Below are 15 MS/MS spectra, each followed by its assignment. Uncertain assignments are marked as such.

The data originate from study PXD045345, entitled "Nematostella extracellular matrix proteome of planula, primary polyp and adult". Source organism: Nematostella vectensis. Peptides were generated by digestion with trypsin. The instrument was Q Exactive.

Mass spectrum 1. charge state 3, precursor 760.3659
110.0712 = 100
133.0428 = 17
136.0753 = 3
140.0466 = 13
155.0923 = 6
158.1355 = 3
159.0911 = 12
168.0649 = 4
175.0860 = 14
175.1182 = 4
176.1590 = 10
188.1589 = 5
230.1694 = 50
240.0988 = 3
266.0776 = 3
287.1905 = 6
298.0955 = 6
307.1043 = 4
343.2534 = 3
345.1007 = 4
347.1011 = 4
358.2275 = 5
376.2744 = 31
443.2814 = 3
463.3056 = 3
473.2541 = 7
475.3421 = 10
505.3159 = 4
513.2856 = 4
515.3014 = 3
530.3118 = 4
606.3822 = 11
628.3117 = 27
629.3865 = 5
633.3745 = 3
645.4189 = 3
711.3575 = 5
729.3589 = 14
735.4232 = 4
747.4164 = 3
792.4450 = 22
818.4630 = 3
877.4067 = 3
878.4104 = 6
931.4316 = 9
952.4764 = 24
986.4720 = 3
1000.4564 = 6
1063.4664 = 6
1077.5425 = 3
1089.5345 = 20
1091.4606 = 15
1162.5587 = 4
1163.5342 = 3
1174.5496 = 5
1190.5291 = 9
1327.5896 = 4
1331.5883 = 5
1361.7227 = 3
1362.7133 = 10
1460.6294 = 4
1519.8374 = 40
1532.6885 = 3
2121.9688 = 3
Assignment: (+229.16)-LMENC(+57.02)HWEEANQEK(+229.16) at M+3
Conf.: 75%
Could also be: -
Peak identities: 110.0712 is imm(H) | 133.0428 is imm(C(cam)) | 159.0911 is imm(W) | 230.1694 is tag ion | 343.2534 is b1 | 376.2744 is y1 | 505.3159 is y2 | 633.3745 is y3 | 747.4164 is y4 | 877.4067 is b5 | 878.4104 is b5 isotope

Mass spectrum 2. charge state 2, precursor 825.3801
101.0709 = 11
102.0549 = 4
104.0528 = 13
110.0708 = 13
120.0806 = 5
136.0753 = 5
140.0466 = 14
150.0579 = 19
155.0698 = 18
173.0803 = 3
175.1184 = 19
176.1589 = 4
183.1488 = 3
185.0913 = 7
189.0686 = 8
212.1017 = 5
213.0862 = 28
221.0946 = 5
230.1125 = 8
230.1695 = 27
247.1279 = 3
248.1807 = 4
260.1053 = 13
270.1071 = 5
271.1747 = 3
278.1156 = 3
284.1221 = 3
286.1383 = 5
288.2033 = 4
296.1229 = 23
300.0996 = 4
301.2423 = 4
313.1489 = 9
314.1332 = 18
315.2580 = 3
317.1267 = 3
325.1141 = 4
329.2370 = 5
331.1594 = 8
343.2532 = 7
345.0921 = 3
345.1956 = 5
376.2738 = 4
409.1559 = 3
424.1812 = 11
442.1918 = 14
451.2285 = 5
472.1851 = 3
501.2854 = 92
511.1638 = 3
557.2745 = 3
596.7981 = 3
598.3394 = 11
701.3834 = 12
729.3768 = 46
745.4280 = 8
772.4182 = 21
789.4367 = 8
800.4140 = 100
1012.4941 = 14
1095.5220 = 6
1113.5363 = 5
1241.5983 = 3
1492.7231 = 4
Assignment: (+229.16)-VGDPMAPDTQMGAM
Conf.: 99%
Could also be: -
Precursor error: -0.3 ppm | Specificity: one end was not made by the enzyme
Peak identities: 101.0709 is imm(Q) | 104.0528 is imm(M) | 150.0579 is y1 | 185.0913 is internal-DP-CO | 189.0686 is internal-MG | 212.1017 is internal-TQ-H2O | 213.0862 is internal-DP | 221.0946 is y2 | 230.1125 is internal-TQ | 230.1695 is tag ion | 260.1053 is y3-H2O | 270.1071 is internal-GDP | 278.1156 is y3 | 284.1221 is internal-APD | 296.1229 is internal-PDT-H2O | 301.2423 is a1 | 314.1332 is internal-PDT | 317.1267 is internal-QMG | 329.2370 is b1 | 409.1559 is y4 | 442.1918 is internal-PDTQ | 501.2854 is b3 | 598.3394 is b4 | 701.3834 is a5 | 729.3768 is b5 | 772.4182 is a6 | 800.4140 is b6 | 1012.4941 is b8 | 1095.5220 is b9-H2O | 1113.5363 is b9 | 1241.5983 is b10

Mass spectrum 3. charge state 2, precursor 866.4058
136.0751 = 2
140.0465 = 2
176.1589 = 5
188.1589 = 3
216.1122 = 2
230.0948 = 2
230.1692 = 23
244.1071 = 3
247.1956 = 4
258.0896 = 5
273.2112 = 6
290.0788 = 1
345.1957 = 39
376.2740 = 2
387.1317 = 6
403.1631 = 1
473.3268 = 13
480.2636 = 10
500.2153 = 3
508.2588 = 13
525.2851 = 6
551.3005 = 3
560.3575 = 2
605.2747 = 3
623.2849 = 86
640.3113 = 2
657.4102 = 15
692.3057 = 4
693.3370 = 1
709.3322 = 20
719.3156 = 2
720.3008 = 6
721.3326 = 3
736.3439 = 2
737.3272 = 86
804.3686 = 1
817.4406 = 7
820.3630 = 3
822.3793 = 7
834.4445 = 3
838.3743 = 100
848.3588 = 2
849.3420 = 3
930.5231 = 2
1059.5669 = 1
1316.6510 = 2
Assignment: GWGDPC(+57.02)ELC(+57.02)PSPK(+229.16)
Conf.: 90%
Could also be: -
Precursor error: +0.7 ppm
Peak identities: 216.1122 is a2 | 230.1692 is tag ion | 244.1071 is b2 | 376.2740 is y1 | 473.3268 is y2 | 560.3575 is y3 | 657.4102 is y4 | 736.3439 is y11-NH3++ | 817.4406 is y5 | 930.5231 is y6 | 1059.5669 is y7 | 1316.6510 is y9

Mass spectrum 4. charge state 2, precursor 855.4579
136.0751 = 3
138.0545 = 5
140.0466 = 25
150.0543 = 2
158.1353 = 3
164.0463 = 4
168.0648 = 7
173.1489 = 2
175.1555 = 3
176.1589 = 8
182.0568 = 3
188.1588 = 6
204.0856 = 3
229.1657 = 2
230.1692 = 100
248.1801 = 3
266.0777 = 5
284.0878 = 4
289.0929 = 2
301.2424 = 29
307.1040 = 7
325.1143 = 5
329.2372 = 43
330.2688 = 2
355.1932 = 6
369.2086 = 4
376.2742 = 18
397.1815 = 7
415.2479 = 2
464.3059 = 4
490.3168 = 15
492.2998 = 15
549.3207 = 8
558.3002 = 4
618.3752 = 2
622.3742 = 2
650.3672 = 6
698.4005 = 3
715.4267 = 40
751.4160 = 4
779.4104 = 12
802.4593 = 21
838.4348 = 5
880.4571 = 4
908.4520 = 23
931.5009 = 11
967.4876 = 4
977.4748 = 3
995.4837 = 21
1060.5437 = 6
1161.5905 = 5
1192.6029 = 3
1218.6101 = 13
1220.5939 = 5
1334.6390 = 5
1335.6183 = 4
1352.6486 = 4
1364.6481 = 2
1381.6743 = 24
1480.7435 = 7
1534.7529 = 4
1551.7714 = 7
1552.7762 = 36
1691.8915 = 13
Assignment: (+229.16)-VYGTEESPQNK(+229.16)
Conf.: 99%
Could also be: -
Precursor error: -1.5 ppm | Specificity: one end was not made by the enzyme
Peak identities: 136.0751 is imm(Y) | 230.1692 is tag ion | 301.2424 is a1 | 329.2372 is b1 | 376.2742 is y1 | 464.3059 is a2 | 490.3168 is y2 | 492.2998 is b2 | 549.3207 is b3 | 618.3752 is y3 | 622.3742 is a4 | 650.3672 is b4 | 698.4005 is y4-NH3 | 715.4267 is y4 | 751.4160 is a5 | 779.4104 is b5 | 802.4593 is y5 | 880.4571 is a6 | 908.4520 is b6 | 931.5009 is y6 | 967.4876 is a7 | 977.4748 is b7-H2O | 995.4837 is b7 | 1060.5437 is y7 | 1161.5905 is y8 | 1192.6029 is a9 | 1218.6101 is y9 | 1220.5939 is b9 | 1334.6390 is b10 | 1364.6481 is y10-NH3 | 1381.6743 is y10

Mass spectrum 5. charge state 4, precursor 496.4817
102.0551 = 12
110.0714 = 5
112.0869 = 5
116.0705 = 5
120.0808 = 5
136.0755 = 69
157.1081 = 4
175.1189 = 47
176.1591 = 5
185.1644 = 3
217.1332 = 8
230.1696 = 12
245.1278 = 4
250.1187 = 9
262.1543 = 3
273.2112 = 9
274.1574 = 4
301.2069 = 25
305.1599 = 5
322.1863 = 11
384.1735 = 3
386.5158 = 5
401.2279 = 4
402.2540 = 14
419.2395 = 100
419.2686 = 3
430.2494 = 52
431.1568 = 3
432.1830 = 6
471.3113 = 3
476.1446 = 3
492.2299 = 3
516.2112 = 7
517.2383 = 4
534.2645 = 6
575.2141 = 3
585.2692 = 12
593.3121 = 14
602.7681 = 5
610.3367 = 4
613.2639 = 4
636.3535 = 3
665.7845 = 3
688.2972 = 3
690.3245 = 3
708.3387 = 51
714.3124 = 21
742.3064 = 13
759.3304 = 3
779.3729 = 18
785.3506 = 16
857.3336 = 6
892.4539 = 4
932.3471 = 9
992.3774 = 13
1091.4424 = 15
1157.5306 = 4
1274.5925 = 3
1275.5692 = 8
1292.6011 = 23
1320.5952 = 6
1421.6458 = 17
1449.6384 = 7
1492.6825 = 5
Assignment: none found

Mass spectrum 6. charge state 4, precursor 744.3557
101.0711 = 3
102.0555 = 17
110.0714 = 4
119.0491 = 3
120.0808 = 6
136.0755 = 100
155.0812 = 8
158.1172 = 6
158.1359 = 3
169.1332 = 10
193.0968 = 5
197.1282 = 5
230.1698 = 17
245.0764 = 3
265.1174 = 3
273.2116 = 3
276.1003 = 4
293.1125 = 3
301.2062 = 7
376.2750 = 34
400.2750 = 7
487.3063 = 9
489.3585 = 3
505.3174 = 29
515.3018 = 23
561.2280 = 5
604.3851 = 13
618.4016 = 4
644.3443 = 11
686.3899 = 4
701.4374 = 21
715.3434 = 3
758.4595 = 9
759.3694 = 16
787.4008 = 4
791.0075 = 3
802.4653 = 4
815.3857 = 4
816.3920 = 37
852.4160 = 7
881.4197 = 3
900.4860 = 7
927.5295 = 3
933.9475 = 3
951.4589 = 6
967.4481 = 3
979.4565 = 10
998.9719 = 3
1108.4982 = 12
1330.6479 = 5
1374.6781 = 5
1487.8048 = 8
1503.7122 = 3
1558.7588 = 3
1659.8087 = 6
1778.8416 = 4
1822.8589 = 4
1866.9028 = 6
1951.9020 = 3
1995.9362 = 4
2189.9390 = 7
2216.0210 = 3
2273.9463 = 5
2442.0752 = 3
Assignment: (+229.16)-AVDEDGYEYTVESTIGGYGPVEK(+229.16) and a calcium ion in place of two protons (+37.947 Da), position not fixed by the fragments
Conf.: 90%
Could also be: -
Peak identities: 102.0555 is imm(E) | 136.0755 is imm(Y) | 155.0812 is internal-GP | 169.1332 is internal-PV-CO | 197.1282 is internal-PV | 230.1698 is tag ion | 245.0764 is internal-DE | 265.1174 is internal-YT | 273.2116 is a1 | 293.1125 is internal-YE | 301.2062 is b1 | 376.2750 is y1 | 400.2750 is b2 | 487.3063 is a3 | 505.3174 is y2 | 515.3018 is b3 | 604.3851 is y3 | 644.3443 is b4 | 701.4374 is y4 | 758.4595 is y5 | 759.3694 is b5 | 816.3920 is b6 | 852.4160 is y14++ | 933.9475 is y15++ | 951.4589 is a7 | 979.4565 is b7 | 1108.4982 is b8 | 1503.7122 is y12 | 1866.9028 is y15 | 1995.9362 is y16 | 2216.0210 is y18 | 2273.9463 is b19 | 2442.0752 is y20-H2O

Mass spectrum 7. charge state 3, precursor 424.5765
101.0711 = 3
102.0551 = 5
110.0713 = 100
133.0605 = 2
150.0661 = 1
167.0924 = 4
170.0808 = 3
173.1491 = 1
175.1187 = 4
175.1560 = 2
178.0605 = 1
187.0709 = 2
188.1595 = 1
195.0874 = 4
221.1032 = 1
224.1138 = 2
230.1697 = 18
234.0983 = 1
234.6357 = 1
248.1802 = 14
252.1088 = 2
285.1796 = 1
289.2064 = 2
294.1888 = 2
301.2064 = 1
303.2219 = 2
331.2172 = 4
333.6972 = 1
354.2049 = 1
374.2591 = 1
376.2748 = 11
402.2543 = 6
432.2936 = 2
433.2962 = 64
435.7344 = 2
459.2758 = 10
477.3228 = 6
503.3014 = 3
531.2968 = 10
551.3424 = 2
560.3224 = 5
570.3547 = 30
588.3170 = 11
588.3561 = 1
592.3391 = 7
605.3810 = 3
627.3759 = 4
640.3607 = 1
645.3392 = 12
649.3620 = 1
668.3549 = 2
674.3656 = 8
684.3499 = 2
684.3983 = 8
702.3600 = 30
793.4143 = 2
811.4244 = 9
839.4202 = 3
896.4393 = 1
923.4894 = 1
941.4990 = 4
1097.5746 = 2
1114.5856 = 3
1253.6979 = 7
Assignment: (+229.16)-TAGEGGHGK(+229.16)
Conf.: 99%
Could also be: -
Precursor error: +3.2 ppm | Specificity: one end was not made by the enzyme
Peak identities: 102.0551 is imm(E) | 110.0713 is imm(H) | 167.0924 is internal-GH-CO | 187.0709 is internal-GE | 195.0874 is internal-GH | 230.1697 is tag ion | 252.1088 is internal-GGH | 303.2219 is a1 | 331.2172 is b1 | 374.2591 is a2 | 376.2748 is y1 | 402.2543 is b2 | 433.2962 is y2 | 435.7344 is y7++ | 459.2758 is b3 | 560.3224 is a4 | 570.3547 is y3 | 588.3170 is b4 | 627.3759 is y4 | 645.3392 is b5 | 674.3656 is a6 | 684.3499 is b6-H2O | 684.3983 is y5 | 702.3600 is b6 | 811.4244 is a7 | 839.4202 is b7 | 896.4393 is b8 | 923.4894 is y8-H2O | 941.4990 is y8

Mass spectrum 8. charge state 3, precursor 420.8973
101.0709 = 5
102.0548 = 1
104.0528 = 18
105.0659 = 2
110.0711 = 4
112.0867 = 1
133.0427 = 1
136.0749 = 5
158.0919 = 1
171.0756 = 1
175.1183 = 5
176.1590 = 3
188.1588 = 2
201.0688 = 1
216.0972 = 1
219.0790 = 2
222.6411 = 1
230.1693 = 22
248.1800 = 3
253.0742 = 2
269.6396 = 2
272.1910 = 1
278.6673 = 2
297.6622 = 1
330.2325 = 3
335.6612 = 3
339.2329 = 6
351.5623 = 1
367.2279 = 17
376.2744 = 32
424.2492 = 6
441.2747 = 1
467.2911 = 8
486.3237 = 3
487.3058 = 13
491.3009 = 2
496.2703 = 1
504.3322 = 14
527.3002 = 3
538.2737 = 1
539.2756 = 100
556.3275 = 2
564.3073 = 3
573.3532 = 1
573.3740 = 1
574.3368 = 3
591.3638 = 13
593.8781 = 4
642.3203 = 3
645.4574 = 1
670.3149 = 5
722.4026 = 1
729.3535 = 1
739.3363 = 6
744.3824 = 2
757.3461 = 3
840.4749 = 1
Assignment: (+229.16)-HGDMSQK(+229.16)
Conf.: 99%
Could also be: -
Precursor error: +0.2 ppm | Specificity: one end was not made by the enzyme
Peak identities: 101.0709 is imm(Q) | 104.0528 is imm(M) | 110.0711 is imm(H) | 201.0688 is internal-MS-H2O | 216.0972 is internal-SQ | 219.0790 is internal-MS | 230.1693 is tag ion | 335.6612 is b4++ | 339.2329 is a1 | 367.2279 is b1 | 376.2744 is y1 | 424.2492 is b2 | 486.3237 is y2-H2O | 487.3058 is y2-NH3 | 504.3322 is y2 | 539.2756 is b3 | 573.3532 is y3-H2O | 574.3368 is y3-NH3 | 591.3638 is y3 | 642.3203 is a4 | 670.3149 is b4 | 722.4026 is y4 | 729.3535 is a5 | 739.3363 is b5-H2O | 757.3461 is b5

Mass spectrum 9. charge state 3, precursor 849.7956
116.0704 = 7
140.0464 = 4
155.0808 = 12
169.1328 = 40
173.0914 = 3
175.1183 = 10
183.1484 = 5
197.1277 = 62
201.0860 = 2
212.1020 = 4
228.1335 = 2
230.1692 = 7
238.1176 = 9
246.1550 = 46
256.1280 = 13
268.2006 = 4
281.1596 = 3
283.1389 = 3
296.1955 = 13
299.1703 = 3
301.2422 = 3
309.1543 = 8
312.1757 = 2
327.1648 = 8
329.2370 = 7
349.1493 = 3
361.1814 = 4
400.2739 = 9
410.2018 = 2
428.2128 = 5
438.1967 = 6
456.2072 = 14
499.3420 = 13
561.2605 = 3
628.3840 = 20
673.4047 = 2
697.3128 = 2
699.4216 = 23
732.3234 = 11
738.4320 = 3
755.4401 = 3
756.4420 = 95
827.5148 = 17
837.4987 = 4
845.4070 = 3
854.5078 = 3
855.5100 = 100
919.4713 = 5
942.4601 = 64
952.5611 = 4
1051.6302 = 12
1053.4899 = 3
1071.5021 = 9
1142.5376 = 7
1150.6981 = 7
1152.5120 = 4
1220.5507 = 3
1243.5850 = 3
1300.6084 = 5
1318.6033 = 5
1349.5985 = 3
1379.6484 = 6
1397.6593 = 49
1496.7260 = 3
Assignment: (+229.16)-AVEAGVPVVPGTAEPIRNAEDAR
Conf.: 85%
Could also be: -
Precursor error: -0.2 ppm | Specificity: one end was not made by the enzyme
Peak identities: 175.1183 is y1 | 228.1335 is internal-AGV | 230.1692 is tag ion | 238.1176 is internal-PGT-H2O | 246.1550 is y2 | 256.1280 is internal-PGT | 296.1955 is internal-VPV | 327.1648 is internal-PGTA | 361.1814 is y3 | 400.2739 is b2 | 456.2072 is internal-PGTAE | 561.2605 is y5 | 738.4320 is b6-H2O | 756.4420 is b6 | 952.5611 is b8 | 1051.6302 is b9 | 1496.7260 is y14

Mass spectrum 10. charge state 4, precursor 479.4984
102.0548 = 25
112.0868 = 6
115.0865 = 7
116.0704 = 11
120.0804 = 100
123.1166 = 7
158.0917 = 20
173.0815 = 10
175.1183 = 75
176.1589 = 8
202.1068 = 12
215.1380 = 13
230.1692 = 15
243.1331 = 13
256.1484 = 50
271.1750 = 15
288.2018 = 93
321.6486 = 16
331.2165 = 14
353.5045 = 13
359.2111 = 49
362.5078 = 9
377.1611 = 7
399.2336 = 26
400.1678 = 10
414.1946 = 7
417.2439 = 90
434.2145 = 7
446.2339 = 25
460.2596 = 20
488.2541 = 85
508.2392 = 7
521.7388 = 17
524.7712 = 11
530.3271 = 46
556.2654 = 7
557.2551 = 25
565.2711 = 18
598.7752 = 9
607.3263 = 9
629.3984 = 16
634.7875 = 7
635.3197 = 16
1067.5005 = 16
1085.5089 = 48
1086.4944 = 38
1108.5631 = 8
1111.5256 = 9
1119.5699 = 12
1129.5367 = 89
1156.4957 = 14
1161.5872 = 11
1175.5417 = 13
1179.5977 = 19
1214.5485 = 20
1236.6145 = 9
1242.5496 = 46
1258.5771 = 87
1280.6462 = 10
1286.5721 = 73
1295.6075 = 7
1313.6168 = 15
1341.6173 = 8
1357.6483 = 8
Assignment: (+229.16)-EEFTALQAEVLELR, carrying a calcium ion in place of two protons (+37.947 Da) at an undetermined site
Conf.: 90%
Could also be: -
Peak identities: 102.0548 is imm(E) | 112.0868 is imm(R-NH3) | 120.0804 is imm(F) | 158.0917 is y1-NH3 | 175.1183 is y1 | 215.1380 is internal-LE-CO | 230.1692 is tag ion | 243.1331 is internal-LE | 271.1750 is y2-NH3 | 288.2018 is y2 | 331.2165 is a1 | 359.2111 is b1 | 399.2336 is y3-H2O | 417.2439 is y3 | 434.2145 is y7++ | 460.2596 is a2 | 488.2541 is b2 | 530.3271 is y4 | 607.3263 is a3 | 629.3984 is y5 | 635.3197 is b3 | 1108.5631 is y9 | 1161.5872 is y10-H2O | 1179.5977 is y10 | 1258.5771 is a9 | 1280.6462 is y11 | 1286.5721 is b9

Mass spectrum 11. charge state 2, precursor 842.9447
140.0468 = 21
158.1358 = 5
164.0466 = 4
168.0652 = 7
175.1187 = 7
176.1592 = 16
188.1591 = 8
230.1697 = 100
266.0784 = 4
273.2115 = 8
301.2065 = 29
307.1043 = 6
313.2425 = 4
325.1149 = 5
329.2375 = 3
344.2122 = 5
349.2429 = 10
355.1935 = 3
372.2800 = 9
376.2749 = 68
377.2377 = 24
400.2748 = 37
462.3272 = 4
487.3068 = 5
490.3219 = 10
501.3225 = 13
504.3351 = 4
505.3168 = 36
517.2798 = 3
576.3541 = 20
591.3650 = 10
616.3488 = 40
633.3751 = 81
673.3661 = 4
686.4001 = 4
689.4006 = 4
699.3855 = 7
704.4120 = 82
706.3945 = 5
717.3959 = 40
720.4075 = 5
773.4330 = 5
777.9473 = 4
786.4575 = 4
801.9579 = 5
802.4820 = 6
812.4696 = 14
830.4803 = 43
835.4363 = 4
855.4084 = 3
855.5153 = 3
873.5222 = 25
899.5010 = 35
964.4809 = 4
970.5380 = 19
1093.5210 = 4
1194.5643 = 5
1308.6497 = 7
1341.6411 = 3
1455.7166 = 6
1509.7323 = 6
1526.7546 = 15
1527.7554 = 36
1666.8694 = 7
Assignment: (+229.16)-FISEEEESQK(+229.16) at M+1
Conf.: 99%
Could also be: -
Peak identities: 230.1697 is tag ion | 349.2429 is a1 | 376.2749 is y1 | 377.2377 is b1 | 462.3272 is a2 | 487.3068 is y2-NH3 | 490.3219 is b2 | 504.3351 is y2 | 591.3650 is y3 | 706.3945 is b4 | 720.4075 is y4 | 835.4363 is b5 | 964.4809 is b6 | 1093.5210 is b7 | 1194.5643 is y8

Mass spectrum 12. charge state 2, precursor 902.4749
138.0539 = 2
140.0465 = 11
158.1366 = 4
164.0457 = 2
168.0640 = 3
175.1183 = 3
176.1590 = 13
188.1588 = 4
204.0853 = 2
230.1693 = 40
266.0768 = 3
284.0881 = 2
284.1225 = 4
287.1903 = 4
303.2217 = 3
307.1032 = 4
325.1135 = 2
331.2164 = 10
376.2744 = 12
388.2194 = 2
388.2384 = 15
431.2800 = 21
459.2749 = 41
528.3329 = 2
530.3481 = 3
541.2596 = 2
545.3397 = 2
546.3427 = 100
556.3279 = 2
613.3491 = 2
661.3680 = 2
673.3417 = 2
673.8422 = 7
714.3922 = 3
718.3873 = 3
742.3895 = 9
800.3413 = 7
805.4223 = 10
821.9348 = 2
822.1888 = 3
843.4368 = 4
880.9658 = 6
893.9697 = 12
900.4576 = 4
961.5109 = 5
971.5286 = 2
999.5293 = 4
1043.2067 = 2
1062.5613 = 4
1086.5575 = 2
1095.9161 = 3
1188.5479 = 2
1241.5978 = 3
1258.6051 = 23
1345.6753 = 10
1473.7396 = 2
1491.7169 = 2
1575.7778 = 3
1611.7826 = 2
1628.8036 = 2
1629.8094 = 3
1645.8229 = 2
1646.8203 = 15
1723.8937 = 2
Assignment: (+229.16)-TGAPGETGVSGDP(+15.99)GK(+229.16)
Conf.: 75%
Could also be: -
Peak identities: 230.1693 is tag ion | 284.1225 is internal-PGE | 303.2217 is a1 | 331.2164 is b1 | 376.2744 is y1 | 388.2384 is b2 | 431.2800 is a3 | 459.2749 is b3 | 528.3329 is y3-H2O | 541.2596 is internal-PGETGV | 546.3427 is y3 | 556.3279 is b4 | 613.3491 is b5 | 661.3680 is y4 | 673.3417 is y12++ | 714.3922 is a6 | 718.3873 is y5 | 742.3895 is b6 | 805.4223 is y6 | 843.4368 is b7 | 893.9697 is precursor-NH3++ | 900.4576 is b8 | 961.5109 is y8 | 971.5286 is a9 | 999.5293 is b9 | 1062.5613 is y9 | 1086.5575 is b10 | 1258.6051 is b12 | 1345.6753 is y12 | 1473.7396 is y14

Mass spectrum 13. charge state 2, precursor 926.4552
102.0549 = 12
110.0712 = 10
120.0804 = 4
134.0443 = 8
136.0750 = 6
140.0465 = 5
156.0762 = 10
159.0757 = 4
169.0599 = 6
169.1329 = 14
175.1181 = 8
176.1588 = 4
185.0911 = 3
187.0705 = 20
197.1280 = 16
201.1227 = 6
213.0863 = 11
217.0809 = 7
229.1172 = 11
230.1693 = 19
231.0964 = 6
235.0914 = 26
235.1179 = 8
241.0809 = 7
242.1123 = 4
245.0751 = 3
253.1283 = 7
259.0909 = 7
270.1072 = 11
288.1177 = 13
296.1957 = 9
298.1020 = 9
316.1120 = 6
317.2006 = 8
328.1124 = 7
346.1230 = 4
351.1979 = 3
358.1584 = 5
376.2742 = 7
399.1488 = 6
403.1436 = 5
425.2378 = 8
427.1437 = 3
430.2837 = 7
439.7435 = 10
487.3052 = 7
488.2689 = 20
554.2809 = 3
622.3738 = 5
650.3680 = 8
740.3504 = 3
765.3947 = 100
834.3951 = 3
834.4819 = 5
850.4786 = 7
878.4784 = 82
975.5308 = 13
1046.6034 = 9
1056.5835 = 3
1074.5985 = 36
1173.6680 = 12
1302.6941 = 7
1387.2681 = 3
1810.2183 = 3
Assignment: (+229.16)-SLGYDLPVVEEGETD
Conf.: 99%
Could also be: -
Precursor error: -1.6 ppm | Specificity: one end was not made by the enzyme
Peak identities: 102.0549 is imm(E) | 134.0443 is y1 | 136.0750 is imm(Y) | 159.0757 is internal-EG-CO | 169.0599 is internal-EG-H2O | 169.1329 is internal-PV-CO | 187.0705 is internal-EG | 197.1280 is internal-PV | 201.1227 is internal-DL-CO | 213.0863 is internal-ET-H2O | 217.0809 is y2-H2O | 229.1172 is internal-DL | 230.1693 is tag ion | 231.0964 is internal-ET | 235.0914 is y2 | 241.0809 is internal-EE-H2O | 259.0909 is internal-EE | 270.1072 is internal-GET-H2O | 288.1177 is internal-GET | 296.1957 is internal-PVV | 298.1020 is internal-EEG-H2O | 316.1120 is internal-EEG | 317.2006 is b1 | 346.1230 is y3-H2O | 358.1584 is internal-VEE | 403.1436 is y4-H2O | 425.2378 is internal-DLPV | 430.2837 is b2 | 487.3052 is b3 | 554.2809 is internal-PVVEE | 622.3738 is a4 | 650.3680 is b4 | 765.3947 is b5 | 850.4786 is a6 | 878.4784 is b6 | 975.5308 is b7 | 1046.6034 is a8 | 1056.5835 is b8-H2O | 1074.5985 is b8 | 1173.6680 is b9

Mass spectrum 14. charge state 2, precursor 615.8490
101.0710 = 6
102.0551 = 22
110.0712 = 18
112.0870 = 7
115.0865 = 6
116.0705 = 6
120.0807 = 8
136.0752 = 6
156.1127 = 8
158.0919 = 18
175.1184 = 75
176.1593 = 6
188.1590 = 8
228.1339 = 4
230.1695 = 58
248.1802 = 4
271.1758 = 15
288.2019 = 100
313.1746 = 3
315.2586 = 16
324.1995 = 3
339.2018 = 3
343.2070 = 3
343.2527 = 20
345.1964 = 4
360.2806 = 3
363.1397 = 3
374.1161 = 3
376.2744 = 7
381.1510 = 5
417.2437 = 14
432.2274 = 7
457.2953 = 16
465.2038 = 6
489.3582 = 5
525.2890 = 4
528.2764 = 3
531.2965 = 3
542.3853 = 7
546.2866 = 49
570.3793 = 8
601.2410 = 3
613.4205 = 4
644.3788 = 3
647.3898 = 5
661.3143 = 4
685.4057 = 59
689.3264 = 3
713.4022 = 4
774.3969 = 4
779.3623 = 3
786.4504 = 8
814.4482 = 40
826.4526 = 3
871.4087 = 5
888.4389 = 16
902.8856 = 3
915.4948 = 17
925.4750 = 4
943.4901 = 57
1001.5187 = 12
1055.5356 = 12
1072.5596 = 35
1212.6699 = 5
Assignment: (+229.16)-INLDEQ(+0.98)IR
Conf.: 99%
Could also be: -
Precursor error: +1.3 ppm
Peak identities: 102.0551 is imm(E) | 112.0870 is imm(R-NH3) | 158.0919 is y1-NH3 | 175.1184 is y1 | 228.1339 is internal-NL | 230.1695 is tag ion | 271.1758 is y2-NH3 | 288.2019 is y2 | 315.2586 is a1 | 343.2527 is b1 | 374.1161 is internal-DEQ(+0.98) | 417.2437 is y3 | 457.2953 is b2 | 528.2764 is y4-H2O | 542.3853 is a3 | 546.2866 is y4 | 570.3793 is b3 | 661.3143 is y5 | 685.4057 is b4 | 774.3969 is y6 | 786.4504 is a5 | 814.4482 is b5 | 871.4087 is y7-NH3 | 888.4389 is y7 | 915.4948 is a6 | 925.4750 is b6-H2O | 943.4901 is b6

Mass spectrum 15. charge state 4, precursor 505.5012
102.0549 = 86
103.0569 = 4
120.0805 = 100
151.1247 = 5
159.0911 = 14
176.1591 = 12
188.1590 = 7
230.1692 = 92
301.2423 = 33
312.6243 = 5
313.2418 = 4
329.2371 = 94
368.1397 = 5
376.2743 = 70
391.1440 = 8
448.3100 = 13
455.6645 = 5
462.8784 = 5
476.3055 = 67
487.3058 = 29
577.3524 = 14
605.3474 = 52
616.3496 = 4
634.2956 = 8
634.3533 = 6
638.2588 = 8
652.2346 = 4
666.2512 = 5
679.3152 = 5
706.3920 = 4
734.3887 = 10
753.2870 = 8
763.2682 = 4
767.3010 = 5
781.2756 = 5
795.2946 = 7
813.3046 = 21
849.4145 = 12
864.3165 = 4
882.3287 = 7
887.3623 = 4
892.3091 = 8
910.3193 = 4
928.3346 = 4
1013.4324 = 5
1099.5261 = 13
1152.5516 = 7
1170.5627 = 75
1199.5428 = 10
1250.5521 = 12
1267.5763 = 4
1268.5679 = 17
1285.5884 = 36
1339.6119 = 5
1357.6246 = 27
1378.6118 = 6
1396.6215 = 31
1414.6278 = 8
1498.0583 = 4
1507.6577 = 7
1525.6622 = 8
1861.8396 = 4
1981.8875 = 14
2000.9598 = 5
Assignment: no reliable match